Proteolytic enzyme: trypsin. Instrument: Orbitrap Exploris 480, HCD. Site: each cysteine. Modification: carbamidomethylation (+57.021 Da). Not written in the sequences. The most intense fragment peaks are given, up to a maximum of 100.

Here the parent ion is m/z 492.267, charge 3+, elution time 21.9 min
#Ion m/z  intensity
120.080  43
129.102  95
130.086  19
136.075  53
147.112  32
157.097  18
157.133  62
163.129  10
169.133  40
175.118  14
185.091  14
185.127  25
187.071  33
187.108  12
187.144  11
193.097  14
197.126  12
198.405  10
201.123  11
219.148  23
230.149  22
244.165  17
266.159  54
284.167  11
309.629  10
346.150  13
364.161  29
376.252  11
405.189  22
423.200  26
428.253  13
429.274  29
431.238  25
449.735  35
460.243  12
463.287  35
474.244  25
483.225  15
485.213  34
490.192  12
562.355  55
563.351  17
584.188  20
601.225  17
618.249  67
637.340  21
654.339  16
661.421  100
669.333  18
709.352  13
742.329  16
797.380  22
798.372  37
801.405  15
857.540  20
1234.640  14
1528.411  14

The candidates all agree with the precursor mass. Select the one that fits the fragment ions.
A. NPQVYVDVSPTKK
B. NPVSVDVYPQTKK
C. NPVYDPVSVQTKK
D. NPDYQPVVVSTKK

Best fit: D
Matching b and y ions: 2 for A, 2 for B, 3 for C and 9 for D.

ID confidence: firm, 99%
Peak annotations: 661.421 y6, 129.102 y1-H2O, 618.249 b5, 562.355 y5, 136.075 imm(Y), 463.287 y4, 147.112 y1, 429.274 y8^2+, 857.540 y8, 130.086 y1-NH3, 601.225 b5-NH3, 490.192 b4, 376.252 y3